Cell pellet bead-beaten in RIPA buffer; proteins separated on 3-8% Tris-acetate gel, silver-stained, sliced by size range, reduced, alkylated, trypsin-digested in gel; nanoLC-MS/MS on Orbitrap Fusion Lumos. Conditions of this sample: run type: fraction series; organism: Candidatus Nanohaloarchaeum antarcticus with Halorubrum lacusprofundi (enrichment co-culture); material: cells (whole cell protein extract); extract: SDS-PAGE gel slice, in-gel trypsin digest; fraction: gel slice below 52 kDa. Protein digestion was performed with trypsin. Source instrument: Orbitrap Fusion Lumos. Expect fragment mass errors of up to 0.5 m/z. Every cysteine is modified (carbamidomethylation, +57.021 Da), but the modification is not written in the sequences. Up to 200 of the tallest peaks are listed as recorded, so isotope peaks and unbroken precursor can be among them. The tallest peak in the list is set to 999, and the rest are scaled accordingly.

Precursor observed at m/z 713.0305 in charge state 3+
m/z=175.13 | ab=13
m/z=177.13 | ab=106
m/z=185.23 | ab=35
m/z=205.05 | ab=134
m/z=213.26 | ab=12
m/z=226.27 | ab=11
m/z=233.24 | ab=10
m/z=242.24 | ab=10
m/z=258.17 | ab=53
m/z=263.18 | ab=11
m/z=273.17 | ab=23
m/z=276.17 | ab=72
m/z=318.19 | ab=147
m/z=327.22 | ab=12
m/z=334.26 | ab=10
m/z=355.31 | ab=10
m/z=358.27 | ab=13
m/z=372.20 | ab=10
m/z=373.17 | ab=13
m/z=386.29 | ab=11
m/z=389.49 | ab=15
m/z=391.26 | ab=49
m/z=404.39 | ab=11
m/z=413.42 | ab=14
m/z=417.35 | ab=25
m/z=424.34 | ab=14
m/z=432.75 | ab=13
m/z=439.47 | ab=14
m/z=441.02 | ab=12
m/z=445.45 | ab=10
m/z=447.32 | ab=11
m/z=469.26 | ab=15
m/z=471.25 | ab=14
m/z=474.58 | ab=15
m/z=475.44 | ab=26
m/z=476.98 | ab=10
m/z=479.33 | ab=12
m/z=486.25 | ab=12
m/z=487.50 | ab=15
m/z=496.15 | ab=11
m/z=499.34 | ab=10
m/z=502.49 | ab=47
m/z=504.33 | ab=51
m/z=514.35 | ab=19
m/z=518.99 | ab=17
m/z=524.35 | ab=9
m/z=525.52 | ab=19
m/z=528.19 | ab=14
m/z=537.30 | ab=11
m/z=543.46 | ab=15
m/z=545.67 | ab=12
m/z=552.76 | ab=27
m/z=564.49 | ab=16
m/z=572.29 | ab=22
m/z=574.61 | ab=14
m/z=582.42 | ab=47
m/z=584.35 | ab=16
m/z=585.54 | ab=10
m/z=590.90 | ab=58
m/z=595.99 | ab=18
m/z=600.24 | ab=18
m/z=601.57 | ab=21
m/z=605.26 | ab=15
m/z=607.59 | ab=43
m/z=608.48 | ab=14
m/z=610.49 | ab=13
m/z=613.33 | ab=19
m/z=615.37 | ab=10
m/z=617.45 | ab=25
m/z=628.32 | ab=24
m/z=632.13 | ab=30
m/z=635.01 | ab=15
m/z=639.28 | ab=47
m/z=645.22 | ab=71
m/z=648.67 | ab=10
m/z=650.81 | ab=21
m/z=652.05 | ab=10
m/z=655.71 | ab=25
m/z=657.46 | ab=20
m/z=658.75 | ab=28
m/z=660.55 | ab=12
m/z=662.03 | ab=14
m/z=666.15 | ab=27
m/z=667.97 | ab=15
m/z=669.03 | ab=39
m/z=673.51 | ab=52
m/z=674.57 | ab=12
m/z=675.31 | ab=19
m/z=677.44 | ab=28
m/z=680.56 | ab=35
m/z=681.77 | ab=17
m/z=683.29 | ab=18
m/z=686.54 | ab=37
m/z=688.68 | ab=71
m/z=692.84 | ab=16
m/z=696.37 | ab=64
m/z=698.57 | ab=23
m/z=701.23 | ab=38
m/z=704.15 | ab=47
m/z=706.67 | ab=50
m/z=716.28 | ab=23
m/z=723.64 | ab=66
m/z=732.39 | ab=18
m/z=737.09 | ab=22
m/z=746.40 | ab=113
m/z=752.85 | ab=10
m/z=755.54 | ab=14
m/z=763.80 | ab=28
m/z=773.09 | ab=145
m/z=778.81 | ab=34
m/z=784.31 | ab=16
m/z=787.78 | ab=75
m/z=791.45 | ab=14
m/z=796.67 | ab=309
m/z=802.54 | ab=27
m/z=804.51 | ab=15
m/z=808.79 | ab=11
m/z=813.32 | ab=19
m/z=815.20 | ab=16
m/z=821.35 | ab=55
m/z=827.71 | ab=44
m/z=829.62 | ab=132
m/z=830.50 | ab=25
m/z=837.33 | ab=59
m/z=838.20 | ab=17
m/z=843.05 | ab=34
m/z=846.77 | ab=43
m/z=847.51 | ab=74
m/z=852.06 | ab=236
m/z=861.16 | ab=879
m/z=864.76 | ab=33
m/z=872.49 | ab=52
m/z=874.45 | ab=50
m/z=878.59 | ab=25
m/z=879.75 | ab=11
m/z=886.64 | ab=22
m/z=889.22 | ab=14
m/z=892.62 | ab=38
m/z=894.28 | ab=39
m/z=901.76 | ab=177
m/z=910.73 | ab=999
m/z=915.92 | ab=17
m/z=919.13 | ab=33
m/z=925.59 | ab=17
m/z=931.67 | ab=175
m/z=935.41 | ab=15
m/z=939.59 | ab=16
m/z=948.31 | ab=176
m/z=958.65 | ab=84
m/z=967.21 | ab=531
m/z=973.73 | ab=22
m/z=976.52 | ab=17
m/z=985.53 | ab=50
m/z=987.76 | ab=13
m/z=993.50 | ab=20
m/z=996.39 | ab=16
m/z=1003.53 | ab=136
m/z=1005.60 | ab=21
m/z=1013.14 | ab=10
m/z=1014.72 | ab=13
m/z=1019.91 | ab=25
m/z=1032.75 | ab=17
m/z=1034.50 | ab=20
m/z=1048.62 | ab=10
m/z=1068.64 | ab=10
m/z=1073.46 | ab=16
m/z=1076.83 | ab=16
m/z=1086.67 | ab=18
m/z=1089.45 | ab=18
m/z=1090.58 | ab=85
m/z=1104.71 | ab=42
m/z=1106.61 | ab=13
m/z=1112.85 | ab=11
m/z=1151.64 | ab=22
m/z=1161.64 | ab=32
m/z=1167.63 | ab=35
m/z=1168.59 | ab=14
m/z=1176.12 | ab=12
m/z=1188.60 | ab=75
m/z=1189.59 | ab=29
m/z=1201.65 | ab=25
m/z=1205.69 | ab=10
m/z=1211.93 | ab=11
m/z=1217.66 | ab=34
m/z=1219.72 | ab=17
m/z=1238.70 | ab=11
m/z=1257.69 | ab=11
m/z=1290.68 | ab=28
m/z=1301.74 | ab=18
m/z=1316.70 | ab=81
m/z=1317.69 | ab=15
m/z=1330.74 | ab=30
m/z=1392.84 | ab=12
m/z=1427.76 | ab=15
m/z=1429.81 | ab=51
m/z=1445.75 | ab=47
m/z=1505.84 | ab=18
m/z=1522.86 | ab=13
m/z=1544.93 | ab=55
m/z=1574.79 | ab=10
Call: GFLVETDRDGVTTNKIDEK
Estimated confidence: 99%
Competing matches: none
Modified residues: none
Chemical formula: C91H149N25O34
Calculated mass: 2136.0699 Da
Precursor mass error: -0.1 ppm
Bonds covered: 12 of 18
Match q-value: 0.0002
Residues the ladder does not order: G1-F2, T6-D9, N14-K15, E18-K19
What each peak is:
a2	177.13
b2	205.05
y2-H2O	258.17
y2	276.17
b3	318.19
y3	391.26
b4	417.35
y4	504.33
y10++	552.76
b13++	696.37
y6	746.40
y14++	796.67
y7	847.51
y15-H2O++	852.06
y15++	861.16
y16-H2O++ or y16-NH3++	901.76
y16++	910.73
b17++	931.67
y8	948.31
y17++	967.21
b10	1090.58
y10	1104.71
y11-H2O	1201.65
b12	1290.68